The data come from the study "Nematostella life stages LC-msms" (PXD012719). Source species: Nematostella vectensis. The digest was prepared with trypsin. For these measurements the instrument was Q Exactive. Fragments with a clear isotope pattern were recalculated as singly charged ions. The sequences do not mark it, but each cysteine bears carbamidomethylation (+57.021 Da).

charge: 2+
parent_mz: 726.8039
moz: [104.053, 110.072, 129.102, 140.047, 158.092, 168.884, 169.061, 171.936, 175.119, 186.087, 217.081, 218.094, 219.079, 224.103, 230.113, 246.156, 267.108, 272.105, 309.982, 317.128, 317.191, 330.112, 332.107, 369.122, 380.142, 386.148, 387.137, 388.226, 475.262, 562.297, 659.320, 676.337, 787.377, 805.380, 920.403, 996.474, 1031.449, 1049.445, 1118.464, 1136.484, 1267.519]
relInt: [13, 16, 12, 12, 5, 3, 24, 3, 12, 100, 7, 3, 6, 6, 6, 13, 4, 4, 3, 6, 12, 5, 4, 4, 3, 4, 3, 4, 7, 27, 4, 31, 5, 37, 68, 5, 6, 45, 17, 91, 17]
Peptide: ANMSEDENSSAAAR (confidence 99%)
Monoisotopic mass: 1451.5947 Da | Share of listed intensity explained: 86% | Bonds covered: 12 of 13 | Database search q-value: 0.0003 | Protein: Eukaryotic translation initiation factor 3 subunit M (v1g192238, A7SPX9) | Precursor neutral mass: 1451.593 Da
Ions assigned: 175.119 y1; 246.156 y2; 317.191 y3; 388.226 y4; 475.262 y5; 562.297 y6; 676.337 y7; 805.380 y8; 920.403 y9; 1049.445 y10; 1136.484 y11; 1267.519 y12; 186.087 b2; 317.128 b3; 787.377 y8-H2O; 1031.449 y10-H2O; 1118.464 y11-H2O; 169.061 b2-NH3; 386.148 b4-H2O; 387.137 b4-NH3; 158.092 a2; 217.081 int SE; 219.079 int MS; 230.113 int SAA; 332.107 int SED; 104.053 imm. M